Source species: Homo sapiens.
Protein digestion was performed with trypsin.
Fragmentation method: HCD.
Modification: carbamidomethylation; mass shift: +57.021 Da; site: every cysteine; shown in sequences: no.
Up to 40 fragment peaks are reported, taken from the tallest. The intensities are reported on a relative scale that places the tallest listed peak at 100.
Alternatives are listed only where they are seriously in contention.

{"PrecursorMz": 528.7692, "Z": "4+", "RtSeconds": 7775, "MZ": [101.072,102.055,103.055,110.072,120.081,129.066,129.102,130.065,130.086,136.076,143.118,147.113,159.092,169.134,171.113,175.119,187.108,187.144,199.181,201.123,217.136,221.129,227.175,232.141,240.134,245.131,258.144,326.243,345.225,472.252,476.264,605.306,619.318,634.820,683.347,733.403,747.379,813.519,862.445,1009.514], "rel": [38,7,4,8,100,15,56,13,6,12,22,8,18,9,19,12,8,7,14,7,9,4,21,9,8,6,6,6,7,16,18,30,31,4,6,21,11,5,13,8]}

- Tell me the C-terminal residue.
  R, that is, arginine.

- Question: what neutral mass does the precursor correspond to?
  2111.048 Da, calculated as (m/z − 1.00728) × 4.

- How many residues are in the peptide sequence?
  19 residues in total.

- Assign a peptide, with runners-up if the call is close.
  1) GAFSRLDPTGTFEKEMIGR	99%

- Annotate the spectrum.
  175.119 is y1, 232.141 is y2, 345.225 is y3, 476.264 is y4, 605.306 is y5, 733.403 is y6, 862.445 is y7, 1009.514 is y8, 634.820 is y11++, 683.347 is y12++, 129.066 is b2, 747.379 is b7, 101.072 is a2, 143.118 is internal-IG-CO, 171.113 is internal-IG, 217.136 is internal-MI-CO, 240.134 is internal-EK-H2O, 245.131 is internal-MI, 258.144 is internal-EK, 472.252 is internal-SRLD, 102.055 is imm(E), 120.081 is imm(F)

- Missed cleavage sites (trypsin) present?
  No cut occurred after R5 and K14, so the count is 2.

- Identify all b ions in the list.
  b2 and b7.